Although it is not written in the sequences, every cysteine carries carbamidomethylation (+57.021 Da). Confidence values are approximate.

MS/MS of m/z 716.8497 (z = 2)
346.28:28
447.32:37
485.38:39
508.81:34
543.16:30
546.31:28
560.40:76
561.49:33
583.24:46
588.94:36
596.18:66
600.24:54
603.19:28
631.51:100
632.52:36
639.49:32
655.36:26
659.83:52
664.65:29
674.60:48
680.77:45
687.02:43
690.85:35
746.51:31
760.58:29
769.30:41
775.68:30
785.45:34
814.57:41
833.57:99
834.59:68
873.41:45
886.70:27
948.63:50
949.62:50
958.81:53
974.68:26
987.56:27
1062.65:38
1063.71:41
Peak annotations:
y4 346.28
y5 +T 447.32
y6 +L 560.40
y7 +A 631.51
y9 +MA 833.57
y10 +D 948.63
y11 +N 1062.65
y12^2+ +K 596.18
b4 485.38
b5 +D 600.24
b8 +MAA 873.41
y6 13C 561.49
y7 13C 632.52
y9 13C 834.59
Candidate: [-17.0265]-QMKNDMAALTAAGK - 99%
PTMs: cyclisation to pyroglutamate on the N-terminus
Molecular formula: C59H101N17O20S2
Calculated mass: 1431.6850 Da
Precursor error: -0.1 ppm

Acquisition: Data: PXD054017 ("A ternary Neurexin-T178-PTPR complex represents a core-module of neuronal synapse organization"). The study covers Mus musculus and Rattus norvegicus. Sample conditions: material: brain membrane fraction; treatment: affinity purification with anti-GRM4; method: Orbitrap Elite, CID top10. The digesting enzyme was trypsin. Fragmentation mode: CID. Expect fragment mass errors of up to 0.5 m/z.